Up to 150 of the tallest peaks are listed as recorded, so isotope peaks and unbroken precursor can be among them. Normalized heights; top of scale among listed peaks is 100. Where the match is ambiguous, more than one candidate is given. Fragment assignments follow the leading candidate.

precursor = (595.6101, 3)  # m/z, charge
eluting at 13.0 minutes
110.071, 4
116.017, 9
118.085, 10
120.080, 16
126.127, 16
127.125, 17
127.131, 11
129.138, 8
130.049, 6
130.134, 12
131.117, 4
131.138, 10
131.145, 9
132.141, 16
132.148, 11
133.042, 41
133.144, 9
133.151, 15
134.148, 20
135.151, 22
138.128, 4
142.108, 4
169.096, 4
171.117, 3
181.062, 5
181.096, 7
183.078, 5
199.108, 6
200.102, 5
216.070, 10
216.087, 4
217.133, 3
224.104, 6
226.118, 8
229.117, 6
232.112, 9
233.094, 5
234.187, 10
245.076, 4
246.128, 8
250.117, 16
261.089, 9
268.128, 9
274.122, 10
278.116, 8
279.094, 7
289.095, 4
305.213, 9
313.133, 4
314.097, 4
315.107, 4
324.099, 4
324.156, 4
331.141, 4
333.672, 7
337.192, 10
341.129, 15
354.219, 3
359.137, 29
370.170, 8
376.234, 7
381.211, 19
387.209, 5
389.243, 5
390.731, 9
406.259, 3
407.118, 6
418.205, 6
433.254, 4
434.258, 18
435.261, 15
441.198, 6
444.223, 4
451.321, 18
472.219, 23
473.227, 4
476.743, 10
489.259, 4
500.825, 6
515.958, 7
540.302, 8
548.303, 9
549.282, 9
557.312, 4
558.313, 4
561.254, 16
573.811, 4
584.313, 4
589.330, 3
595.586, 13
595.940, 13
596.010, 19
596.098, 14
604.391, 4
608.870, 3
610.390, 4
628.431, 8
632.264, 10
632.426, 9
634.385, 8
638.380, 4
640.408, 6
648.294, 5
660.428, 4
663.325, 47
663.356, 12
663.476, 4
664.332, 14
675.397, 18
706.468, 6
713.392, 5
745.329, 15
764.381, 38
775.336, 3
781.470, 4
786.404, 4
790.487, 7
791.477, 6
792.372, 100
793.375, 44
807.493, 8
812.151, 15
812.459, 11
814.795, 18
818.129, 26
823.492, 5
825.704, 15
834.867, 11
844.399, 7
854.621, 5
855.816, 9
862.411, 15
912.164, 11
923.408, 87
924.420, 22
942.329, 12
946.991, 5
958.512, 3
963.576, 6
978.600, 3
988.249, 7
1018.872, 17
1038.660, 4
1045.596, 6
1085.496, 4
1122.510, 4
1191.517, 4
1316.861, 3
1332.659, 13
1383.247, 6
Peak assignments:
* 118.09 = y1 +V
* 278.12 = y2 +C(cam)
* 862.41 = y7
* 1122.51 = y9 +EM
* 434.26 = b1 +(tmtpro)-E
* 548.30 = b2 +N
* 663.33 = b3 +D
* 792.37 = b4 +E
* 923.41 = b5 +M
* 844.40 = y7-H2O
* 775.34 = b4-NH3
* 406.26 = a1
* 341.13 = internal PTC(cam)-H2O
* 359.14 = internal PTC(cam)
* 472.22 = internal PTC(cam)L
* 133.04 = imm. C(cam)
* 305.21 = intact tag
* 126.13 = reporter ion
* 127.13 = reporter ion
* 127.13 = reporter ion
* 129.14 = reporter ion
* 130.13 = reporter ion
* 131.14 = reporter ion
* 131.15 = reporter ion
* 132.14 = reporter ion
* 132.15 = reporter ion
* 133.14 = reporter ion
* 133.15 = reporter ion
* 134.15 = reporter ion
* 135.15 = reporter ion
* 473.23 = internal PTC(cam)L isotope
* 664.33 = b3 isotope
* 793.38 = b4 isotope
Interpretation: (tmtpro)-ENDEMPTC(cam)LLC(cam)V
Match probability: 0.99
Also possible: nothing close
Modified residues: a TMTpro tag on the N-terminus, carbamidomethylation on C8 and carbamidomethylation on C11 | Formula: C67[13C]7H122N16[15N]2O26S3 | Monoisotopic mass: 1783.8115 Da | Intensity explained: 42% | Protein match: Mimecan (OGN, P20774) | Protein's organism: Homo sapiens | Measured neutral mass: 1783.808 Da | Cleavage: one end was not made by the enzyme | Residues the ladder does not order: P6-L10

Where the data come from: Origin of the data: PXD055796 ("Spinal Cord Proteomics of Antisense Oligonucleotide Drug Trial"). The sample was obtained from Homo sapiens. Conditions of this sample: run type: fraction series; material: spinal cord tissue; extract: high-pH reversed-phase peptide fraction; fraction: 49. Protein digestion was performed with trypsin. These are HCD spectra acquired on Orbitrap Astral.